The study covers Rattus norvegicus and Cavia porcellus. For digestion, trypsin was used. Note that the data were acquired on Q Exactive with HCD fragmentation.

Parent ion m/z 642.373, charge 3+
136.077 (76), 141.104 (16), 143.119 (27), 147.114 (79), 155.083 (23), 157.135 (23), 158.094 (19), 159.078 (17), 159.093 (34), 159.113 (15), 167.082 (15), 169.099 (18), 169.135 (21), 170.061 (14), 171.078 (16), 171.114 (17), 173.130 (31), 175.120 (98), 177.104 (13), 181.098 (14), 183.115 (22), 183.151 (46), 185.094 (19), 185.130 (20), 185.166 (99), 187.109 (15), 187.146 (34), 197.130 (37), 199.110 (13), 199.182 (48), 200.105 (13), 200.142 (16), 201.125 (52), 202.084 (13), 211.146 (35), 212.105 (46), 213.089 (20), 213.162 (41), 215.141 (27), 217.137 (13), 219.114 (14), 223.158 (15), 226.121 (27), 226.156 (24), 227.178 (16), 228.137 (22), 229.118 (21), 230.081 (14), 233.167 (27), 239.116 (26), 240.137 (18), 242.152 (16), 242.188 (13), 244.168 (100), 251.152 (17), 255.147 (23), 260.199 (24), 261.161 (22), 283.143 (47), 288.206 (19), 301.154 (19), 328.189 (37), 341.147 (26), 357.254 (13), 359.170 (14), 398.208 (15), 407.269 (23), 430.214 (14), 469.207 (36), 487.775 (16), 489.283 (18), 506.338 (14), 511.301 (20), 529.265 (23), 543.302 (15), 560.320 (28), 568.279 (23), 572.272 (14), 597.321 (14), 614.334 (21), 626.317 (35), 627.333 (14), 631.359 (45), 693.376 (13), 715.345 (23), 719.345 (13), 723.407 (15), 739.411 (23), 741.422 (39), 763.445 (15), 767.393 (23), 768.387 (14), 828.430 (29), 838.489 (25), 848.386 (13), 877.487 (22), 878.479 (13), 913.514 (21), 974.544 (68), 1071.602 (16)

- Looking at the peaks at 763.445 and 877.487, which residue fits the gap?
  Gap of 114.042 observed, consistent with residue mass 114.043 for asparagine (N).

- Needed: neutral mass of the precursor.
  1924.097 Da, i.e. (m/z − 1.00728) × 3.

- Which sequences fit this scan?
    LVDIKGDPIPNEQVFIK, firm, 99%

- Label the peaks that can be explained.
  - y1, 147.11
- y2, 260.20
- y3, 407.27
- y4, 506.34
- y6, 763.45
- y7, 877.49
- y8, 974.54
- y8^2, 487.78
- b2, 213.16
- b3, 328.19
- b7, 741.42
- y2-18, 242.19
- b7-18, 723.41
- a2, 185.17

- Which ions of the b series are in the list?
  b2, b3 and b7.